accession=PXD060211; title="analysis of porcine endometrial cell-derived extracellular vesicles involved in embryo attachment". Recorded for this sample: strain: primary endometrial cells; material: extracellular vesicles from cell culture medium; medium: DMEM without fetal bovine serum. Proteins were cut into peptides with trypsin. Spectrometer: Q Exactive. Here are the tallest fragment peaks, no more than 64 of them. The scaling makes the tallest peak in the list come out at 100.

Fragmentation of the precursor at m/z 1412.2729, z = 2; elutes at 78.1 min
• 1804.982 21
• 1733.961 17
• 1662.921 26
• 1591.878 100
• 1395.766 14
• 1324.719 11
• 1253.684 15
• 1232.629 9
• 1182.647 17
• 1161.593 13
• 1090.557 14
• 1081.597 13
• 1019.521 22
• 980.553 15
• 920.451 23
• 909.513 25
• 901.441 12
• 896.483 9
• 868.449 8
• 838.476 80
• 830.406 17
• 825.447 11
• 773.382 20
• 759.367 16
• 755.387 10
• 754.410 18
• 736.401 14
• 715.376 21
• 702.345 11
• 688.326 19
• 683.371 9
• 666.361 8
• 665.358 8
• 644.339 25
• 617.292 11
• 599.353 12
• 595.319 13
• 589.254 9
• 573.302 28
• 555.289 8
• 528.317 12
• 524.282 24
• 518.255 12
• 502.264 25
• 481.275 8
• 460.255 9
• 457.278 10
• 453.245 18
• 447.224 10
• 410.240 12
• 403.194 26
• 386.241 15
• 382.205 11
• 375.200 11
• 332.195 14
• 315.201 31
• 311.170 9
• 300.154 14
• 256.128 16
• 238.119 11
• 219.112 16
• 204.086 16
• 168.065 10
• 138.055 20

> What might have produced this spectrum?
  AFLADPSAFVAAAPVAAATTAAPAAAAAAPAK, 0.90

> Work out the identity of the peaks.
219.112 = b2, 238.119 = internal-PSA-H2O, 256.128 = internal-PSA, 300.154 = internal-LAD, 311.170 = internal-AAAP, 315.201 = y3, 332.195 = b3, 382.205 = internal-PAAAA, 386.241 = y4, 403.194 = internal-PSAF, 410.240 = internal-PVAAA, 447.224 = internal-FLAD, 453.245 = internal-PAAAAA, 457.278 = y5, 502.264 = internal-PSAFV, 518.255 = b5, 528.317 = y6, 573.302 = internal-PSAFVA, 599.353 = y7, 702.345 = b7, 773.382 = b8, 838.476 = y10, 909.513 = y11, 920.451 = b9, 980.553 = y12, 1019.521 = b10, 1081.597 = y13, 1090.557 = b11, 1161.593 = b12, 1182.647 = y14, 1232.629 = b13, 1253.684 = y15, 1324.719 = y16, 1395.766 = y17, 1591.878 = y19, 1662.921 = y20, 1733.961 = y21, 1804.982 = y22

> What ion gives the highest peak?
The identity of the m/z 1591.878 peak is y19: the last 19 residues (PVAAATTAAPAAAAAAPAK), charge 1+.

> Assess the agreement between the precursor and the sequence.
Theoretical m/z 1412.2556; mass error +12.2 ppm.